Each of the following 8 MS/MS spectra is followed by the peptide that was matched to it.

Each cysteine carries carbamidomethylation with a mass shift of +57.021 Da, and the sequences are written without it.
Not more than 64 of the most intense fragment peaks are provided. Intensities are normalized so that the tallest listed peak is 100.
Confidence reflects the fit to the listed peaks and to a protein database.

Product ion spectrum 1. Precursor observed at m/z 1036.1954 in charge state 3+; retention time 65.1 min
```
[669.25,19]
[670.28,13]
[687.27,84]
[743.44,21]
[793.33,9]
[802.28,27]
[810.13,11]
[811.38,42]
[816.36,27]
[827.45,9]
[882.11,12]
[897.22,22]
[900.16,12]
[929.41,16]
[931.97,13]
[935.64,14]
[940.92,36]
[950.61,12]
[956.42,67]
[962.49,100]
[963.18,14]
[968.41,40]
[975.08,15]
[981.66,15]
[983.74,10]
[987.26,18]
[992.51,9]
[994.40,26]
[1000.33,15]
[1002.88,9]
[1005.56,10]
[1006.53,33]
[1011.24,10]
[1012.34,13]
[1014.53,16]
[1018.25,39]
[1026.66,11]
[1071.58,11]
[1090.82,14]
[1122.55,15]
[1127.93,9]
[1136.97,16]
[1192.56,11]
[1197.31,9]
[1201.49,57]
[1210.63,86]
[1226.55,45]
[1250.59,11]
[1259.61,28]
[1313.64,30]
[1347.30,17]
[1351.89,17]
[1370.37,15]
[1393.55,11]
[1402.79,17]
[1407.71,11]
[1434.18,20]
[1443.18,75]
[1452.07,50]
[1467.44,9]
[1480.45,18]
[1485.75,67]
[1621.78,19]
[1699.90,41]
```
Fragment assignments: 816.36 = y9; 929.41 = y10 +L; 1226.55 = y13 +PVT; 1313.64 = y14 +S; 1485.75 = y16 +N[Deamidated]G; 1699.90 = y18 +TL; 687.27 = b7; 994.40 = b10 +PPI; 1122.55 = b11 +Q; 1407.71 = b13 +WV; 1621.78 = b15 +TL; 811.38 = b15^2; 940.92 = b18^2 +N[Deamidated]GS; 1259.61 = b24^2; 1402.79 = b27^2 +GQT; 1452.07 = b28^2 +V; 669.25 = b7-H2O; 931.97 = b18-H2O^2; 1250.59 = b24-H2O^2; 1443.18 = b28-H2O^2
Peptide call: ADQVGSEPPIQWVTLN[Deamidated]GSPVTLNLGQTVGGA
Assignment confidence: highly likely, 90%
Precursor neutral mass: 3105.564 Da

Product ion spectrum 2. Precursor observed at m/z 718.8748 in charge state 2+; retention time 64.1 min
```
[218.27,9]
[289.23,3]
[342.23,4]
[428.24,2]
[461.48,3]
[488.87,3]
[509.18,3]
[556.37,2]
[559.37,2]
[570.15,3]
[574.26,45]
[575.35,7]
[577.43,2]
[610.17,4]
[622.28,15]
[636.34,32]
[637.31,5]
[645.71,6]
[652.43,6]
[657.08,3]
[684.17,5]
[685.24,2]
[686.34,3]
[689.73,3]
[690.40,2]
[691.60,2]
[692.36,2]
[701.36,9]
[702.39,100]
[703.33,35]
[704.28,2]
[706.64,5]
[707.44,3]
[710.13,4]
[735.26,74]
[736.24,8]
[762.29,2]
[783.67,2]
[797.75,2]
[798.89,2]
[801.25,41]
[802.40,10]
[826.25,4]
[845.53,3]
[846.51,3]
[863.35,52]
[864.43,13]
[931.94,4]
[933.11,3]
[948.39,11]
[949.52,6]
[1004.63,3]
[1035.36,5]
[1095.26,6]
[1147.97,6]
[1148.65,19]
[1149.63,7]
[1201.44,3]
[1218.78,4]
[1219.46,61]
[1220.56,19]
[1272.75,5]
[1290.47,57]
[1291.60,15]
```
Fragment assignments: 218.27 = y2 +AQ; 289.23 = y3 +A; 574.26 = y6 +N[Deamidated]GL; 702.39 = y7 +Q; 801.25 = y8 +V; 948.39 = y9 +F; 342.23 = b3 +ILD; 636.34 = b5 +FF; 735.26 = b6 +V; 863.35 = b7 +Q; 1035.36 = b9 +N[Deamidated]G; 1148.65 = b10 +L; 1219.46 = b11 +A; 1290.47 = b12 +A; 1201.44 = b11-H2O; 575.35 = y6+i; 637.31 = b5+i; 703.33 = y7+i; 736.24 = b6+i; 802.40 = y8+i; 864.43 = b7+i; 949.52 = y9+i; 1149.63 = b10+i; 1220.56 = b11+i; 1291.60 = b12+i
Peptide call: ILDFFVQN[Deamidated]GLAAQ
Assignment confidence: highly likely, 95%
Precursor neutral mass: 1435.735 Da

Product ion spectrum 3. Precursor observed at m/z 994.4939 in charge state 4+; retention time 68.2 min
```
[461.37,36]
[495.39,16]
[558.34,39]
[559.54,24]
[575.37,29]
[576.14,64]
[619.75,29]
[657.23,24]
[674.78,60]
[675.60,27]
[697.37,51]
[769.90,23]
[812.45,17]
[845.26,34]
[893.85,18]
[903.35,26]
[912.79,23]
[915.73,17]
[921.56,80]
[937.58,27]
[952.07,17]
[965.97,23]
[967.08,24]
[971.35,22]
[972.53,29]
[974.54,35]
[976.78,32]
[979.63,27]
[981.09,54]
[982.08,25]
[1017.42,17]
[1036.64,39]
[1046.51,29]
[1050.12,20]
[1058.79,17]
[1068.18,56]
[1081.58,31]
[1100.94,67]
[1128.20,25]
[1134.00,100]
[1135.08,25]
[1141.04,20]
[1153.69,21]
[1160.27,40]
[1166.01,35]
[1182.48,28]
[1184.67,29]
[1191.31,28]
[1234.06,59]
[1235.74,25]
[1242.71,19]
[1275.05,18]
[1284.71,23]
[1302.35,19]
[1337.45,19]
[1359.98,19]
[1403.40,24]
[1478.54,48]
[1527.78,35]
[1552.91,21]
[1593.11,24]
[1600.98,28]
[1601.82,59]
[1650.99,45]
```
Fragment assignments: 461.37 = y4; 576.14 = y5 +N[Deamidated]; 921.56 = y8 +FVV; 971.35 = y19^2; 1050.12 = y21^2 +TG; 1100.94 = y22^2 +T; 697.37 = b6; 1036.64 = b9 +PLE; 845.26 = b15^2; 1046.51 = b20^2; 1141.04 = b22^2 +ST; 1478.54 = b29^2; 1527.78 = b30^2 +V; 1650.99 = b32^2 +FV
Peptide call: LKNDILPLEYPYGTASTTGGSTSTVEGSDVFVVN[Deamidated]GQTR
Assignment confidence: highly likely, 85%
Precursor neutral mass: 3973.946 Da

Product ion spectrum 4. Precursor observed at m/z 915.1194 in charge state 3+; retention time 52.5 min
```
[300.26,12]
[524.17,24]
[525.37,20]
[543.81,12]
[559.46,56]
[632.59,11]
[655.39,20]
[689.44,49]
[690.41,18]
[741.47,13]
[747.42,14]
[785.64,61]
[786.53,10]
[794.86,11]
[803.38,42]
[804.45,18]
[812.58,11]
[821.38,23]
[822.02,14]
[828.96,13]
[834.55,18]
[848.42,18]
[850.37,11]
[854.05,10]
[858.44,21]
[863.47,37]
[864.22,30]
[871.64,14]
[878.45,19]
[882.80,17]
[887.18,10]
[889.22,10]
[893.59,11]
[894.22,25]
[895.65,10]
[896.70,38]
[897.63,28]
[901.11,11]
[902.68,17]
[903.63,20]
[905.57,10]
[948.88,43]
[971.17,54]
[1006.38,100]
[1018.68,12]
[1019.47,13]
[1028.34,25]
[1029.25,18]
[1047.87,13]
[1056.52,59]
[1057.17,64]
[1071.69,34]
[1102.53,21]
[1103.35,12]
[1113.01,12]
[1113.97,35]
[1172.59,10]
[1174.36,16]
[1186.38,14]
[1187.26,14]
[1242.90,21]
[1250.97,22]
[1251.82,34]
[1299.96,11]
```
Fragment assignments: 689.44 = y6; 803.38 = y7 +N; 1102.53 = y9 +WI; 785.64 = y13^2; 863.47 = y14^2 +R; 948.88 = y16^2 +GL; 1006.38 = y17^2 +N[Deamidated]; 1056.52 = y18^2 +T; 1113.01 = y19^2 +I; 1250.97 = y21^2 +EM[Oxidation]; 834.55 = y21^3; 848.42 = b7; 1018.68 = b9 +GL; 821.38 = b14^2; 971.17 = b16^2 +WI; 1028.34 = b17^2 +N; 300.26 = y3-NH3; 812.58 = b14-H2O^2; 905.57 = b8 or b15-H2O^2; 1242.90 = b21^2 or y21-NH3^2; 690.41 = y6+i; 804.45 = y7+i; 1103.35 = y9+i
Peptide call: IEEM[Oxidation]ITN[Deamidated]GLRPEQLWINPDCGLK
Assignment confidence: highly likely, 95%
Precursor neutral mass: 2742.336 Da

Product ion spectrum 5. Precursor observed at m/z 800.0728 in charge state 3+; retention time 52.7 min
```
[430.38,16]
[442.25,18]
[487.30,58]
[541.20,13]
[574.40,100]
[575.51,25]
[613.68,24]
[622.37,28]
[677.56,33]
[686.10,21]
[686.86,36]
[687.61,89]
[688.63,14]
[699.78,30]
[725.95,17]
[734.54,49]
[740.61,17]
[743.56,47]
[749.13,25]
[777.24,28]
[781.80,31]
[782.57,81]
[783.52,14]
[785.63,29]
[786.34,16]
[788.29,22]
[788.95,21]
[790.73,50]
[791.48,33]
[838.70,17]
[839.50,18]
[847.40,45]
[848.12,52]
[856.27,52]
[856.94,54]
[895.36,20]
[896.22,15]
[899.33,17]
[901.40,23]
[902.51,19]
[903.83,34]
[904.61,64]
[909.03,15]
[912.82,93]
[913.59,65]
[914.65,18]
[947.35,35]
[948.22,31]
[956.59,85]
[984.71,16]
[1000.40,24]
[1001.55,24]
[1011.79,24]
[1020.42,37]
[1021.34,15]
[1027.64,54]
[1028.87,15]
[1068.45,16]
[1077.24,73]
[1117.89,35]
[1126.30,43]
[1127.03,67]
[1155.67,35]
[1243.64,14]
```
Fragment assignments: 430.38 = y4; 487.30 = y5 +G; 574.40 = y6 +S; 687.61 = y7 +I; 913.59 = y9 +IL; 1027.64 = y10 +N; 1155.67 = y11 +Q; 699.78 = y14^2 +GN[Deamidated]A; 909.03 = y18^2; 786.34 = b8; 901.40 = b9 +D; 1000.40 = b10 +V; 622.37 = b13^2 +GN[Deamidated]A; 743.56 = b15^2 +QN; 856.27 = b17^2 +IL; 912.82 = b18^2 +I; 956.59 = b19^2 +S; 1020.42 = b21^2 +GA; 1077.24 = b22^2 +I; 1127.03 = b23^2 +V; 740.61 = y15-H2O^2; 575.51 = y6+i; 688.63 = y7+i; 914.65 = y9+i
Peptide call: GGHNTDGFDVGN[Deamidated]AQNILISGAIVK
Assignment confidence: highly likely, 85%
Precursor neutral mass: 2397.197 Da

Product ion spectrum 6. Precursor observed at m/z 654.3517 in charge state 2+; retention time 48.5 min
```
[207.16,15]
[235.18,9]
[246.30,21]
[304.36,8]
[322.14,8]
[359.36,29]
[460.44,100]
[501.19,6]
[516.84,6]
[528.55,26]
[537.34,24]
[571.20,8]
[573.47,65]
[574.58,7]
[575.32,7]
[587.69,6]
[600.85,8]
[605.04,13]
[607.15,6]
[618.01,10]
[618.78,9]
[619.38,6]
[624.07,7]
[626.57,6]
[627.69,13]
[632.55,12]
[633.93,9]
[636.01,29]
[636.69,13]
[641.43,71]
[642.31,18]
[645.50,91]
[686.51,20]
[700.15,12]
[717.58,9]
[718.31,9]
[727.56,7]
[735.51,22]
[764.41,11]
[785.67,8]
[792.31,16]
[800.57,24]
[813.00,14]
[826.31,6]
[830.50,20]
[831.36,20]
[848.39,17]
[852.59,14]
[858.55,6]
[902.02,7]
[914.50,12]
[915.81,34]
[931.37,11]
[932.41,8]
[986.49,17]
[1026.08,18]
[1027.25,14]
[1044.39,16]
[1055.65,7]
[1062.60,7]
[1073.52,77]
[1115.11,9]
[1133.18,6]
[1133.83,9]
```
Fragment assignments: 246.30 = y2 +AR; 359.36 = y3 +I; 460.44 = y4 +T; 573.47 = y5 +L; 686.51 = y6 +L; 800.57 = y7 +N; 915.81 = y8 +D; 986.49 = y9 +A; 1073.52 = y10 +S; 537.34 = y10^2; 235.18 = b2 +SF; 322.14 = b3 +S; 735.51 = b7; 848.39 = b8 +L; 1062.60 = b10 +TI; 1133.83 = b11 +A; 1055.65 = y10-H2O; 304.36 = b3-H2O; 718.31 = b7-NH3; 830.50 = b8-H2O; 831.36 = b8-NH3; 207.16 = a2; 645.50 = p-H2O^2; 574.58 = y5+i
Peptide call: SFSADNLLTIAR
Assignment confidence: almost certain, 99%
Precursor neutral mass: 1306.689 Da | Termini: one end was not made by the enzyme

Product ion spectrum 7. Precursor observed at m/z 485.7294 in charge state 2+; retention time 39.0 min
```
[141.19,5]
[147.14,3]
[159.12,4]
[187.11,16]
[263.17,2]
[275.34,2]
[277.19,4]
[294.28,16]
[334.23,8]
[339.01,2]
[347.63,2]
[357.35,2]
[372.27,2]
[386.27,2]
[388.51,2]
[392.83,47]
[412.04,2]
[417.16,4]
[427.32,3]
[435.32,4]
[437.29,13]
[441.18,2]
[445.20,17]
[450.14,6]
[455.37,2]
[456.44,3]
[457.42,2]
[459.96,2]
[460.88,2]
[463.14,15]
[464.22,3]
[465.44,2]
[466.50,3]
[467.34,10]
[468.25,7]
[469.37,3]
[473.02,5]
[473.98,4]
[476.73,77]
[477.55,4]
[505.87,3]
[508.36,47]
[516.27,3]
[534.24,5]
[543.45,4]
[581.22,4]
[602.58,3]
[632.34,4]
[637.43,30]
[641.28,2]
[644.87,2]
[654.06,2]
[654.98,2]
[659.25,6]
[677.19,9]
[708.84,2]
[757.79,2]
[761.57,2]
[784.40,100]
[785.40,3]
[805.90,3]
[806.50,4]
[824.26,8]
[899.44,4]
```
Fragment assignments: 147.14 = y1 +K; 294.28 = y2 +F; 437.29 = y3 +E[Methyl]; 508.36 = y4 +A; 637.43 = y5 +E; 784.40 = y6 +F; 392.83 = y6^2; 899.44 = y7 +D; 187.11 = b2 +AD; 334.23 = b3 +F; 463.14 = b4 +E; 534.24 = b5 +A; 677.19 = b6 +E[Methyl]; 824.26 = b7 +F; 277.19 = y2-NH3; 445.20 = b4-H2O; 516.27 = b5-H2O; 659.25 = b6-H2O; 806.50 = b7-H2O; 159.12 = a2; 476.73 = p-H2O^2; 464.22 = b4+i; 785.40 = y6+i
Peptide call: ADFEAE[Methyl]FK
Assignment confidence: highly likely, 90%
Precursor neutral mass: 969.444 Da

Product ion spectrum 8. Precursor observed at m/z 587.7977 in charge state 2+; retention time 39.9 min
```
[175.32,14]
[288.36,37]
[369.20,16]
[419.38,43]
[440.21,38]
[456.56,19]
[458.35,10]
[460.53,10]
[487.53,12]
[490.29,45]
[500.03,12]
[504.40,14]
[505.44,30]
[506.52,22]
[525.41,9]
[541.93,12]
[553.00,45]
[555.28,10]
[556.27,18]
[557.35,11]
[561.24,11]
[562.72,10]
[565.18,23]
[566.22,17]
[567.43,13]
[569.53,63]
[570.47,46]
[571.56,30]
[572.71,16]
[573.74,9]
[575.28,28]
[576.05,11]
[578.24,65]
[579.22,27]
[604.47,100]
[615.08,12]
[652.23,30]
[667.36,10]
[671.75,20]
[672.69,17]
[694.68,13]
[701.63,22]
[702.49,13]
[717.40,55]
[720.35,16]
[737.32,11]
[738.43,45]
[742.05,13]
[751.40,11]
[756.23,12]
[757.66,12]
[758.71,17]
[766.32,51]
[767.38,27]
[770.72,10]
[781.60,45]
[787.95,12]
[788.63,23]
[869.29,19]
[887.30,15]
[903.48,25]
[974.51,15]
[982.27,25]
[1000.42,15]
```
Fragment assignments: 175.32 = y1 +R; 288.36 = y2 +I; 419.38 = y3 +M; 490.29 = y4 +A; 604.47 = y5 +N; 717.40 = y6 +L; 788.63 = y7 +A; 903.48 = y8 +D; 974.51 = y9 +A; 458.35 = b5; 1000.42 = b10; 369.20 = b4-H2O; 440.21 = b5-H2O; 667.36 = b7-H2O; 738.43 = b8-H2O
Peptide call: Q[Deamidated]AADALNAMIR
Assignment confidence: almost certain, 99%
Precursor neutral mass: 1173.581 Da

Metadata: Source species: Verticillium longisporum. The study compares the secreted proteins (exoproteome) of the vascular plant pathogen Verticillium longisporum grown in different media, including non-plant media, pectin-rich simulated xylem medium and xylem sap extracted from Brassica napus. Pre-grown mycelium was shifted into each medium for four days, and supernatant proteins were analysed by gel-based label-free LC-MS/MS. Experimental condition: strain: Vl43; material: culture supernatant (exoproteome); medium: simulated xylem medium; time: 4 days in test medium after 4 days pre-culture. Proteins were cut into peptides with trypsin. Instrument: LTQ Orbitrap Velos (fragmentation by CID). Expect fragment mass errors of up to 0.5 m/z.